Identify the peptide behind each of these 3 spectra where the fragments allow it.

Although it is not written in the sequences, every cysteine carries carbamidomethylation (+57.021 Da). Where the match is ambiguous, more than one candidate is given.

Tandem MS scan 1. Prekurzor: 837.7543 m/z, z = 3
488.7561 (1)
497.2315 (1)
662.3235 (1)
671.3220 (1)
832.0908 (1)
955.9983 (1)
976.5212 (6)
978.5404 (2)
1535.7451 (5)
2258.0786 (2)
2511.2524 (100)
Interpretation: no confident match

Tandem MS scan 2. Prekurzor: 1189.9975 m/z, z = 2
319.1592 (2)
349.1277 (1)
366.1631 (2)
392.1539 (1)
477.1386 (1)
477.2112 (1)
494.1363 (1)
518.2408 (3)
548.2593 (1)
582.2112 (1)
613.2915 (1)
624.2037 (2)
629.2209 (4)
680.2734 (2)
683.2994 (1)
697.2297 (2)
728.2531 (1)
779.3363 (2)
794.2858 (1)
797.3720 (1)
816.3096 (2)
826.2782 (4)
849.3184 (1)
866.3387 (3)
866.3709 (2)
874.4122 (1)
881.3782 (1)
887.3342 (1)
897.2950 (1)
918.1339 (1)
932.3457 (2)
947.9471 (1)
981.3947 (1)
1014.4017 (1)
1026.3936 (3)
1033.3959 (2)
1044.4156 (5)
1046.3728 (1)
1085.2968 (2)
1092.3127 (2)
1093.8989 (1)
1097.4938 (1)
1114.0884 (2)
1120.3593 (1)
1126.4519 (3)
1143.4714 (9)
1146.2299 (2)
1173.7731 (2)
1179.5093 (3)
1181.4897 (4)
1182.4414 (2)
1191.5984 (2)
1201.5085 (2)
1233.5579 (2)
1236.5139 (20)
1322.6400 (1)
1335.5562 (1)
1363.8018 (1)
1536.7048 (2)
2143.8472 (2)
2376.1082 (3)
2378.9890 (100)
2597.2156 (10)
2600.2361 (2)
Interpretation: unassigned

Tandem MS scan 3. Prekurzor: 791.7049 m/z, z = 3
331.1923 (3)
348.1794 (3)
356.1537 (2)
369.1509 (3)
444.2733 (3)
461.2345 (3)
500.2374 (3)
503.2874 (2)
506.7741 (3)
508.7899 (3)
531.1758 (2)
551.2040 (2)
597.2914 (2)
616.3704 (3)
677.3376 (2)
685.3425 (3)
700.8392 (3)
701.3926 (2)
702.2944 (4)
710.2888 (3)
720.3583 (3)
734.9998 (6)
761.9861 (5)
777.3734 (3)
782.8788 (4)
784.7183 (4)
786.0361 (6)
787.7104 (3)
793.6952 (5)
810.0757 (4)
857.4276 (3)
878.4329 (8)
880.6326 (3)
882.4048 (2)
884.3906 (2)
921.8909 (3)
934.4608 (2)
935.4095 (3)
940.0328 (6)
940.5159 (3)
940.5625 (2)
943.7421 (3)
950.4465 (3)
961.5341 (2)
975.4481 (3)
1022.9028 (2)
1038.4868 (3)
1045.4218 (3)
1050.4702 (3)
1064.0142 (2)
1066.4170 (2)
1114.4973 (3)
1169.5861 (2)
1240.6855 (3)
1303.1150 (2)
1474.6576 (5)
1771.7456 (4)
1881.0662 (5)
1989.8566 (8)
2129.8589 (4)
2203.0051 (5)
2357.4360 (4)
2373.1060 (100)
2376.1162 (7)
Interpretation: no reliable match

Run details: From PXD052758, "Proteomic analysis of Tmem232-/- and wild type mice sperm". Sample origin: Mus musculus. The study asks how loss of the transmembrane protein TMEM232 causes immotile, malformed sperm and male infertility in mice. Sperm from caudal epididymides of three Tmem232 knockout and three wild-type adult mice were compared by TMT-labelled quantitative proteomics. Digestion was done with trypsin. Acquisition was done on timsTOF Pro. Charge deconvolution was applied to those fragments whose charge was readable.